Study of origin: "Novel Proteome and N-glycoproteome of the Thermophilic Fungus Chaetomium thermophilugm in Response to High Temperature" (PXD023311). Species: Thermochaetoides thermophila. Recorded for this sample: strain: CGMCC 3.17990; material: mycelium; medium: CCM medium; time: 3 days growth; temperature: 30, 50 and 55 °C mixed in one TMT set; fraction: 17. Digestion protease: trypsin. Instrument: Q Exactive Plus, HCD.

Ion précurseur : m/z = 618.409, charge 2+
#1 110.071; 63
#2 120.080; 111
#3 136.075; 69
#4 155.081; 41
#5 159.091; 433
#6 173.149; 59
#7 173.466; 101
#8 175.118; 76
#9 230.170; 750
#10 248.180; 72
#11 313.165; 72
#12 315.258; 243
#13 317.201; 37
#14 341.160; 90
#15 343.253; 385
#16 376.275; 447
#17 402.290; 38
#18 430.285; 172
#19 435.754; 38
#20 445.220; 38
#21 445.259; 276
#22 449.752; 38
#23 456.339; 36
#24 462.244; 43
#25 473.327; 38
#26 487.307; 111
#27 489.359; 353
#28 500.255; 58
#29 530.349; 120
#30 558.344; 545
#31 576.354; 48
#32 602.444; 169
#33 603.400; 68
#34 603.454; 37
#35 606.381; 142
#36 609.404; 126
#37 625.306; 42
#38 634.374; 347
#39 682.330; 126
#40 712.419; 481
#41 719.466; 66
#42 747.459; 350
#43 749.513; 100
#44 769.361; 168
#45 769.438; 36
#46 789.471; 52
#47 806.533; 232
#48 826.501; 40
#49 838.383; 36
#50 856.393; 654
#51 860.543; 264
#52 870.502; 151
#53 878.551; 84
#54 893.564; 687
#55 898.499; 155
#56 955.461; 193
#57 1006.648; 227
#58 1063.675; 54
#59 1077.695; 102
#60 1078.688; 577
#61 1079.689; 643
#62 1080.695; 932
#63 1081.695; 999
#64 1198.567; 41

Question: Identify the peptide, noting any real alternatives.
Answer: (+229.16)-LSGFILK(+229.16) - 99%

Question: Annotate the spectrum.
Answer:
  376.28 y1
  489.36 y2
  602.44 y3
  749.51 y4
  806.53 y5
  893.56 y6
  343.25 b1
  430.29 b2
  487.31 b3
  634.37 b4
  747.46 b5
  860.54 b6
  315.26 a1
  402.29 a2
  606.38 a4
  719.47 a5
  609.40 prec-H2O 2+
  120.08 Imm-F
  230.17 cleaved tag

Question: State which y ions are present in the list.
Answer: y1, y2, y3, y4, y5 and y6.

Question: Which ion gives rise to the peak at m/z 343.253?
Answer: At m/z 343.253: b1, corresponding to the first residue (L), charge 1+.

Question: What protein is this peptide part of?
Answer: Eukaryotic translation initiation factor 5-like protein (CTHT_0024540, G0S5E7, Chaetomium thermophilum), residues 137 to 143.